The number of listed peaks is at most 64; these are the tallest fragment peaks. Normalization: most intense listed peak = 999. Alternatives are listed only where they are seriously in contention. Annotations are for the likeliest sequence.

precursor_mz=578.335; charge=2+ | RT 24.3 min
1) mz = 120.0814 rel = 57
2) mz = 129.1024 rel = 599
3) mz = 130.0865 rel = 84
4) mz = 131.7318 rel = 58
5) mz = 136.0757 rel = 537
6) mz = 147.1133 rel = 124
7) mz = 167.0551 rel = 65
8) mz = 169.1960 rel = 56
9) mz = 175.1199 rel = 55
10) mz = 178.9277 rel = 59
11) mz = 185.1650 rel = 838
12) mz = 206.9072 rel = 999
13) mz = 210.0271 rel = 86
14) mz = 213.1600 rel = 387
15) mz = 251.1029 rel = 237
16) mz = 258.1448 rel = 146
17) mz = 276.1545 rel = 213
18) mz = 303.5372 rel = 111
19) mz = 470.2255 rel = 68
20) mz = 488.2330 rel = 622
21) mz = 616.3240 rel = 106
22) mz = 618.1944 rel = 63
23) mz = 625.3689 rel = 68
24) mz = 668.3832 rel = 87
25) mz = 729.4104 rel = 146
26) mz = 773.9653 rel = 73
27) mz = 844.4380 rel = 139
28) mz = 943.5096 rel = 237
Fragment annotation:
147.1133 y1
276.1545 y2
488.2330 y4
616.3240 y5
729.4104 y6
844.4380 y7
943.5096 y8
213.1600 b2
129.1024 y1-18
130.0865 y1-17
258.1448 y2-18
470.2255 y4-18
185.1650 a2
Best hit: IVVDIKPDEK [99%]
PTMs: none
Theoretical neutral mass: 1154.6547 Da
Matched intensity: 59%
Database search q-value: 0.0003
Protein's organism: Pyrococcus furiosus

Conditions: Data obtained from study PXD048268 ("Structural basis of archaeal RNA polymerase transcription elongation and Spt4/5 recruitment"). Sample: Pyrococcus furiosus. Structure-function study of archaeal RNA polymerase and Spt4/5 in Pyrococcus furiosus. Affinity purification-mass spectrometry compared His-tagged RNA polymerase (rpoD-tagged strain) pulldowns with a His-tag-only control strain to identify interacting proteins, four replicates each. Sample conditions: material: His-tag affinity eluate from cell lysate; genotype: His-tagged rpoD (RNA polymerase subunit D); treatment: pulldown bait: His-tagged RNA polymerase; time: 12 hours growth; medium: half-strength SME with yeast extract, peptone, pyruvate; setting: 95 °C, anaerobic. The sample was digested using trypsin. Source instrument: Q Exactive HF.